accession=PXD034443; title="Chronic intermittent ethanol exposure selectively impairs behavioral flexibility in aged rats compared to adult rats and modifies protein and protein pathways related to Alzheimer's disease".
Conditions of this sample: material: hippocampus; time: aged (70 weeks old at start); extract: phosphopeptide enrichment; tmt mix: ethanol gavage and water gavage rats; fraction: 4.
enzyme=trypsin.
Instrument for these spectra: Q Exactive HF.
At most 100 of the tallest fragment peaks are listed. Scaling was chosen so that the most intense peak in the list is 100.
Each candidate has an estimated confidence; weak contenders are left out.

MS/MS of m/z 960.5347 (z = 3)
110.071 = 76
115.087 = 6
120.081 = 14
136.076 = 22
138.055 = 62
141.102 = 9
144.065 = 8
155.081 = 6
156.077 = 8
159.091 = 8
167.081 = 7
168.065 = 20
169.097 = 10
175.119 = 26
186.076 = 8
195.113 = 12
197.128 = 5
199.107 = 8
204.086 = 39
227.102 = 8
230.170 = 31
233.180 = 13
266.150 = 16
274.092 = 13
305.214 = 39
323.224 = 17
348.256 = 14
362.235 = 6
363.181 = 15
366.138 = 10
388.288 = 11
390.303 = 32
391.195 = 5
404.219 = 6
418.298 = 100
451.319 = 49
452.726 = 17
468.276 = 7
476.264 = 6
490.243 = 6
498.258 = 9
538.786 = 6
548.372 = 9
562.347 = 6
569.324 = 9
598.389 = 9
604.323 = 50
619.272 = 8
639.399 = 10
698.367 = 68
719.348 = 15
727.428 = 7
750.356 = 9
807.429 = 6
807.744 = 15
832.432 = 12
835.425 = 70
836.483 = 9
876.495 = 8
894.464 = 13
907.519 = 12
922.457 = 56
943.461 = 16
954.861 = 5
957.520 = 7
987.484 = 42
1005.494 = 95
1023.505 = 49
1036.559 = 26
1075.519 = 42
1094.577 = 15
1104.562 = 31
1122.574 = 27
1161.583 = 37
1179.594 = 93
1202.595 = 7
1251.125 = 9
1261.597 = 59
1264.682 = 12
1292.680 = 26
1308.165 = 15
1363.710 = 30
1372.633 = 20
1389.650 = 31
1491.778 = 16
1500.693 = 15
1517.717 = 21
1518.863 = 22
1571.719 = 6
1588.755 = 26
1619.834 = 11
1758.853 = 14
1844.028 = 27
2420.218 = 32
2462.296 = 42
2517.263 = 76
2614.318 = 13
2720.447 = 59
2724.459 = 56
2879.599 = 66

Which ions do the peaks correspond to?
y1 +K(tmtpro) (451.319) | y2 +F (598.389) | y3 +E (727.428) | y5 +ET (957.520) | y7 +K(tmtpro)E (1518.863) | y10 +PLD (1844.028) | y16 (2462.296) | b1 +(tmtpro)-L (418.298) | b5 (836.483) | b6 +A (907.519) | b7 +E (1036.559) | a1 (390.303) | prec-NH3+++ (954.861) | prec (2879.599) | immonium F (120.081) | intact tag (305.214)

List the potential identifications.
(tmtpro)-LPSSFAEPLDK(tmtpro)EETEFK(tmtpro)
Match probability: 99%

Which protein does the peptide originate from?
Microtubule-associated protein 2 (Map2, P15146), residues 167 to 183.